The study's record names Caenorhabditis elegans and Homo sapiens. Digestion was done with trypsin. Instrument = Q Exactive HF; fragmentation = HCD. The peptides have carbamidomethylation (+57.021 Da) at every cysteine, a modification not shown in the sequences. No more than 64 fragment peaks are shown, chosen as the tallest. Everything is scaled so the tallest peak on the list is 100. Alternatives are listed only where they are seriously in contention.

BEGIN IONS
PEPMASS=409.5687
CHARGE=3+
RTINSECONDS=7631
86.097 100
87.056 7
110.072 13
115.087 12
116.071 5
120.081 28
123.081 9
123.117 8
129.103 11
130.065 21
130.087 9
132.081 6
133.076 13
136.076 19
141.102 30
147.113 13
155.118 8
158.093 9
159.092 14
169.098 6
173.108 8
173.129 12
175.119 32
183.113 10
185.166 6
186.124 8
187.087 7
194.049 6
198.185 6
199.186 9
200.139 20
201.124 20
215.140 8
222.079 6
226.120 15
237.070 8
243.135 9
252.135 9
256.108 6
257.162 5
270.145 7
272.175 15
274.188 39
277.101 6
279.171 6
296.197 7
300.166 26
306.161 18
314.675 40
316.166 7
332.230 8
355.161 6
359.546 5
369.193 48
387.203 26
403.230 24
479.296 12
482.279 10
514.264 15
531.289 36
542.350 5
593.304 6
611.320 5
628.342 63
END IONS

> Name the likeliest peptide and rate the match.
LWSLVPQEVR
Reliability: 0.99

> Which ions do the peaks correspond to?
mz,ion
86.097,imm L/I
158.093,y1-NH3
159.092,imm W
173.129,int SL-CO
175.119,y1
183.113,int SL-H2O
201.124,int SL
226.120,int PQ
257.162,y2-NH3
272.175,a2
274.188,y2
306.161,y5-NH3²⁺
314.675,y5²⁺
355.161,int PQE
369.193,b3-H2O
387.203,b3
403.230,y3
482.279,b4-H2O
514.264,y4-NH3
531.289,y4
611.320,y5-NH3
628.342,y5

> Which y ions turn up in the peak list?
y1, y2, y3, y4 and y5.

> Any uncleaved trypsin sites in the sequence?
Count: 0.

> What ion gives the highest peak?
The signal at m/z 86.097 is annotated imm L/I: the immonium ion of leucine or isoleucine.

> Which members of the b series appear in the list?
b3.